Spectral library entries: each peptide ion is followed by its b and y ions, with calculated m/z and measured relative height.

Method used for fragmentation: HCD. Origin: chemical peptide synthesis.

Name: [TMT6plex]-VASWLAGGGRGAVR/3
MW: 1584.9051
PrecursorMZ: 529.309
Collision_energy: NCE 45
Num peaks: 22
173.116 2 y3^2
175.119 77 y1
274.187 4 y2
329.239 38 b1
336.699 2 y7^2
345.224 3 y3
365.209 3 y8^2
400.276 42 b2
400.728 5 y9^2
402.246 20 y4
457.270 5 y10^2
487.308 100 b3
550.310 5 y11^2
593.826 5 y12^2
621.351 2 b11^2
673.387 35 b4
706.404 3 b13^2
729.411 5 y8
786.471 8 b5
800.449 8 y9
913.533 5 y10
914.530 3 b7

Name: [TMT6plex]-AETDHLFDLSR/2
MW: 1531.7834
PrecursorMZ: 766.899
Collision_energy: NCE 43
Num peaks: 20
175.119 39 y1
262.151 9 y2
301.207 16 b1
375.235 66 y3
392.195 47 b5^2
430.250 19 b2
448.737 5 b6^2
490.262 8 y4
522.272 2 b7^2
531.298 8 b3
579.785 15 b8^2
637.330 6 y5
646.325 100 b4
750.414 6 y6
783.383 23 b5
887.473 41 y7
896.468 6 b6
1103.548 2 y9
1158.563 4 b8
1232.591 2 y10

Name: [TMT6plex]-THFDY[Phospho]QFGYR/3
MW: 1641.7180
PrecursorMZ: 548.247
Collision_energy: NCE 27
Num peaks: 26
175.119 19 y1
234.642 20 b2^2
271.640 1 y4^2
308.176 15 b3^2
331.218 9 b1
335.669 2 y5^2
338.182 8 y2
365.690 95 b4^2
395.204 56 y3
468.277 100 b2
487.205 62 b5^2
514.697 5 y7^2
551.234 87 b6^2
588.232 52 y8^2
615.345 9 b3
624.768 13 b7^2
653.279 20 b8^2
656.761 2 y9^2
670.331 23 y5
730.372 6 b4
734.810 2 b9^2
913.360 28 y6
973.402 6 b5
1028.387 28 y7
1101.460 3 b6
1175.456 4 y8

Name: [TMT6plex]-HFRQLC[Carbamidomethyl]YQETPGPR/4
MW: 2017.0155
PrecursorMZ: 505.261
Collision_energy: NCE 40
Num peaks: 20
175.119 46 y1
213.627 13 y4^2
272.172 10 y2
329.193 20 y3
335.703 10 b3^2
357.862 2 b6^3
367.229 7 b1
399.732 13 b4^2
426.246 100 y4
456.274 22 b5^2
514.298 7 b2
527.294 14 y5
536.290 54 b6^2
617.821 12 b7^2
656.336 15 y6
670.399 4 b3
681.851 22 b8^2
746.372 5 b9^2
1071.572 3 b6
1234.635 2 b7

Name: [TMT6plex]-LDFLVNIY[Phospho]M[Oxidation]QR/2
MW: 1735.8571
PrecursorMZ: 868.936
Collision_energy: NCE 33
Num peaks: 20
175.119 26 y1
303.178 8 y2
343.254 33 b1
450.213 4 y3
458.281 100 b2
605.350 30 b3
693.243 5 y4
718.434 39 b4
806.327 4 y5
817.502 41 b5
920.370 14 y6
931.545 24 b6
1019.438 9 y7
1044.629 18 b7
1132.522 6 y8
1279.590 12 y9
1287.659 8 b8
1394.617 7 y10
1434.694 2 b9
1562.753 4 b10

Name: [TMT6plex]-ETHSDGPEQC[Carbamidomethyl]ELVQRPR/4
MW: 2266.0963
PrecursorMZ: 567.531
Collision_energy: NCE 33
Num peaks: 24
175.119 3 y1
272.172 12 y2
299.163 40 b3^2
342.679 17 b4^2
359.213 17 b1
384.746 5 y6^2
400.193 37 b5^2
428.704 23 b6^2
460.260 29 b2
471.242 11 y11^3
477.230 3 b7^2
529.282 12 y8^2
541.751 14 b8^2
593.311 22 y9^2
597.319 12 b3
605.781 5 b9^2
657.833 17 y10^2
698.336 5 b16^3
706.359 28 y11^2
734.870 100 y12^2
750.317 5 b11^2
792.383 35 y13^2
835.899 42 y14^2
856.400 3 b6

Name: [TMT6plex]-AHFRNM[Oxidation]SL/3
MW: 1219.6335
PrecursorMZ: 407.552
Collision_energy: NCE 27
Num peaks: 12
110.071 17 imm(H)
132.102 50 y1
219.134 23 y2
219.637 28 b2^2
301.207 15 b1
371.222 11 b4^2
428.243 53 b5^2
438.266 30 b2
501.761 63 b6^2
545.277 100 b7^2
636.313 10 y5
783.382 13 y6

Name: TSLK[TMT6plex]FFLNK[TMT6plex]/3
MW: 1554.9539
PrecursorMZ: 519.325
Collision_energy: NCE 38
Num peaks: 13
189.087 16 b2
330.218 12 b4^2
376.276 71 y1
403.752 3 b5^2
490.319 89 y2
603.403 100 y3
627.902 19 y6^2
659.429 35 b4
684.444 6 y7^2
750.471 33 y4
806.497 9 b5
897.540 11 y5
953.566 4 b6

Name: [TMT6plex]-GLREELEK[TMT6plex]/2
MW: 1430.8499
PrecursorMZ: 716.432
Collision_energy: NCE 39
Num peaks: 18
287.192 19 b1
376.276 100 y1
400.276 21 b2
407.735 5 b5^2
464.277 3 b6^2
505.318 21 y2
516.798 7 y6^2
528.798 10 b7^2
556.377 21 b3
573.340 7 y7^2
618.402 40 y3
685.419 19 b4
747.445 23 y4
814.462 28 b5
876.488 26 y5
927.546 7 b6
1032.589 3 y6
1056.589 30 b7